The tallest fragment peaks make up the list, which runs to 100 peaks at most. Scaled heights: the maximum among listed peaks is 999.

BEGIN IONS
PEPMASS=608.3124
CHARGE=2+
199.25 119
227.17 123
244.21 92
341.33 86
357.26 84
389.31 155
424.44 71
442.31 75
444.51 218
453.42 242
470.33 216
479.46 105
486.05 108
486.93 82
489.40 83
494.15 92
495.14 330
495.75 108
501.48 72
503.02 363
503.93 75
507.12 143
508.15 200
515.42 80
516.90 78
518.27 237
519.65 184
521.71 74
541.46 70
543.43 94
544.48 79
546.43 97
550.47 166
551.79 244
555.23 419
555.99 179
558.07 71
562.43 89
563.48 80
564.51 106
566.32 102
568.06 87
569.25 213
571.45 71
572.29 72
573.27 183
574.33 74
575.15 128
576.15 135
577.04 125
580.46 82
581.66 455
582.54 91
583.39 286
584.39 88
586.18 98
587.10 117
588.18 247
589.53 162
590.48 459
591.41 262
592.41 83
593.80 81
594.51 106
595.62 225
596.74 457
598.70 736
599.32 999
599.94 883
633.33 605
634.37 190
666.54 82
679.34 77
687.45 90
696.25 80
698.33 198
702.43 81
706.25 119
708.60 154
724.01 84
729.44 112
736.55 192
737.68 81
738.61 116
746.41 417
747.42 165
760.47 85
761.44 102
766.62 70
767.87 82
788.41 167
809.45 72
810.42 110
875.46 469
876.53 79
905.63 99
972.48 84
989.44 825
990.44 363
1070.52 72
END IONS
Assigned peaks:
mz,ion
389.31,y3 +NQK
518.27,y4 +E
633.33,y5 +D
746.41,y6 +L
875.46,y7 +E
989.44,y8 +N
495.14,y8++
551.79,y9++ +L
227.17,b2 +LL
341.33,b3 +N
470.33,b4 +E
583.39,b5 +L
698.33,b6 +D
972.48,y8-NH3
566.32,b5-NH3
809.45,b7-H2O
810.42,b7-NH3
199.25,a2
442.31,a4
599.32,precursor-H2O++
584.39,b5 13C
634.37,y5 13C
747.42,y6 13C
876.53,y7 13C
990.44,y8 13C
Top hit: LLNELDENQK
ID confidence: 0.99
Not ruled out: none close
Theoretical neutral mass: 1214.6143 Da
Bond coverage: 7 of 9
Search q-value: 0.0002
Precursor neutral mass: 1214.610 Da

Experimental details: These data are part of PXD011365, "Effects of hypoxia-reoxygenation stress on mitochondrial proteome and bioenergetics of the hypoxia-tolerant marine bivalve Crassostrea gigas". The biological source of the sample is Magallana gigas. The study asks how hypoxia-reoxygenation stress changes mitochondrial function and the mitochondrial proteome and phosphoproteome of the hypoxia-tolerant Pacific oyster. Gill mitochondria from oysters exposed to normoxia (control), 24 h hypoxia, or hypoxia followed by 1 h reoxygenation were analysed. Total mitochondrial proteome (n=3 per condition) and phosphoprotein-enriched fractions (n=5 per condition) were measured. Sample conditions: material: gill mitochondria; extract: phosphoprotein-enriched mitochondrial proteins. Proteolytic enzyme: trypsin. MS2 resolution: low (0.5 m/z tolerance).